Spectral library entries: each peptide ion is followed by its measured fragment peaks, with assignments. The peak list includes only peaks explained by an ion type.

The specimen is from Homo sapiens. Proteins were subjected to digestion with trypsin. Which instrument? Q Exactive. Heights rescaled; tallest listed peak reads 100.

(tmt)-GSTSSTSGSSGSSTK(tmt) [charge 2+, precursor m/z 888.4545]
230.170	100	intact tag
287.191	21	b1
374.223	30	b2
376.275	24	y1
475.269	17	b3
534.309	13	a4
562.306	15	b4
564.351	13	y3
649.336	16	b5
708.408	17	y5
750.386	14	b6
795.442	25	y6
Probability correct: 0.99

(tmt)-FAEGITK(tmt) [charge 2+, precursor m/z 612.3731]
120.081	5	imm F
230.170	100	intact tag
258.108	3	int. AEG
349.244	18	a1
376.276	22	y1
377.239	27	b1
420.281	5	a2
448.276	16	b2
477.323	28	y2
549.324	7	a3
577.318	19	b3
590.408	3	y3
634.340	27	b4
647.429	22	y4
719.429	12	a5
747.424	17	b5
758.464	3	y5-H2O
776.471	11	y5
820.473	2	a6
830.461	2	b6-H2O
847.508	21	y6
848.473	8	b6
Probability correct: 0.99

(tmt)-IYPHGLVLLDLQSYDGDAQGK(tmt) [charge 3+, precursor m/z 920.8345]
110.071	6	imm H
136.076	5	imm Y
201.123	4	int. LD-CO
229.118	3	int. LD
230.170	32	intact tag
235.119	2	int. PH
270.181	3	int. GLV
288.082	2	int. DGD
315.259	4	a1
342.202	4	int. LLD
343.254	10	b1
359.119	2	int. DGDA
376.276	11	y1
433.297	20	y2
441.271	2	int. VLLD
544.329	4	y3-NH3
603.370	7	b3
632.393	17	y4
712.435	15	a4
740.429	36	b4
747.419	3	y5
769.456	4	a5
797.451	100	b5
804.442	13	y6
882.540	26	a6
910.536	54	b6
981.608	14	a7
1009.603	39	b7
1082.531	5	y8
1094.691	2	a8
1122.687	3	b8
1169.563	7	y9
1280.599	2	y10-NH3
1350.799	14	b10
Probability correct: 0.99

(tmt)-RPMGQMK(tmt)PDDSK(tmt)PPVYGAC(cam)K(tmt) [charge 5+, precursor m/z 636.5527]
133.043	5	imm C(cam)
136.075	11	imm Y
230.170	100	intact tag
294.182	3	int. PPV
328.114	3	int. PDD
376.276	16	y1
386.270	7	b1
536.308	16	y2
597.339	4	b3-NH3
607.346	5	y3
654.360	5	b4-NH3
664.367	21	y4
671.388	2	b4
772.405	7	int. PDDSK(tmt)
782.419	6	b5-NH3
799.425	4	b10-NH3^2
827.431	16	y5
902.492	9	a6
913.463	3	b6-NH3
926.504	3	y6
930.491	9	b6
1023.546	3	y7
1120.616	4	y8
1499.829	12	b9
1614.855	11	b10
Probability correct: 0.99

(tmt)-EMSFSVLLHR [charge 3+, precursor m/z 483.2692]
104.053	6	imm M
110.072	36	imm H
120.081	100	imm F
158.092	8	y1-NH3
175.119	51	y1
213.135	5	y3^2
223.156	2	int. LH-CO
230.171	13	intact tag
251.151	9	int. LH
269.676	3	y4^2
294.168	4	y2-H2O
295.151	15	y2-NH3
312.178	22	y2
331.219	7	a1
359.213	28	b1
364.234	3	int. LLH
408.235	5	y3-NH3
425.262	34	y3
462.260	5	a2
490.254	28	b2
521.323	2	y4-NH3
538.346	43	y4
549.291	15	a3
559.274	18	b3-H2O
577.285	54	b3
637.413	11	y5
706.343	5	b4-H2O
724.451	9	y6
783.386	7	a5
793.374	21	b5-H2O
811.384	22	b5
892.440	2	b6-H2O
910.459	2	b6
Probability correct: 0.99

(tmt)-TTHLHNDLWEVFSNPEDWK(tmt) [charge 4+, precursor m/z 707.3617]
110.071	18	imm H
120.081	63	imm F
159.092	22	imm W
199.108	16	int. PE-CO
227.103	13	int. PE
230.170	37	intact tag
316.129	5	int. WE
331.217	4	b1
342.129	18	int. PED
343.160	3	int. NDL
367.136	9	int. HND
376.276	55	y1
432.265	7	b2
480.220	6	int. LHND
541.328	6	a3
562.354	67	y2
569.324	24	b3
654.413	6	a4
677.381	48	y3
682.407	26	b4
791.472	14	a5
806.423	19	y4
819.466	18	b5
885.466	12	y5-H2O
903.476	41	y5
933.510	16	b6
1030.527	5	b7-H2O
1048.536	100	b7
1133.627	19	a8
1161.621	66	b8
1319.707	20	a9
1347.695	23	b9
1448.745	5	a10
1458.729	4	b10-H2O
1476.743	63	b10
1547.815	3	a11
1575.816	24	b11
Probability correct: 0.99